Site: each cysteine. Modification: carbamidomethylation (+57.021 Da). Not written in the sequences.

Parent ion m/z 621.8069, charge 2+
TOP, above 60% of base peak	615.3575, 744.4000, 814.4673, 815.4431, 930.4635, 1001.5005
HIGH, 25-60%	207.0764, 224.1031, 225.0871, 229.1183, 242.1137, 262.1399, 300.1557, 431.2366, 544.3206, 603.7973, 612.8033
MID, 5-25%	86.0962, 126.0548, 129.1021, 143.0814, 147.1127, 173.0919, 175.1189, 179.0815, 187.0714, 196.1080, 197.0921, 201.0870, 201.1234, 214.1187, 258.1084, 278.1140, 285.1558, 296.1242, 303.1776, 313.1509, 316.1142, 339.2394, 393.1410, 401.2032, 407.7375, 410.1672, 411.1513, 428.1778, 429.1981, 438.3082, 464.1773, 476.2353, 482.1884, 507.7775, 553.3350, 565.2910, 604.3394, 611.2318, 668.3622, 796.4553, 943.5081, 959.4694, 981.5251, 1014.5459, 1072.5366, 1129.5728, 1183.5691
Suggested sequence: [Acetyl]-QAADAEALQQR (35%) / none of these (65%)
Measured neutral mass: 1241.599 Da
Fragment assignments:
mz,ion
86.0962,imm(L/I)
143.0814,a1
173.0919,AE-CO internal
175.1189,y1
187.0714,AD internal
201.0870,AE internal
214.1187,a2
224.1031,b2-H2O
225.0871,b2-NH3
242.1137,b2
258.1084,AAD internal
285.1558,a3
296.1242,b3-NH3
303.1776,y2
313.1509,b3
316.1142,DAE internal
410.1672,b4-H2O
411.1513,b4-NH3
428.1778,b4
431.2366,y3
482.1884,b5-NH3
544.3206,y4
611.2318,b6-NH3
612.8033,prec-H2O^2+
615.3575,y5
744.4000,y6
815.4431,y7
930.4635,y8
1001.5005,y9
1072.5366,y10

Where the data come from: Biological source: Prevotella intermedia ATCC 25611 = DSM 20706. Sample details: strain: ATCC 25611. Digest: trypsin. What were the spectra measured on? Orbitrap Fusion Lumos.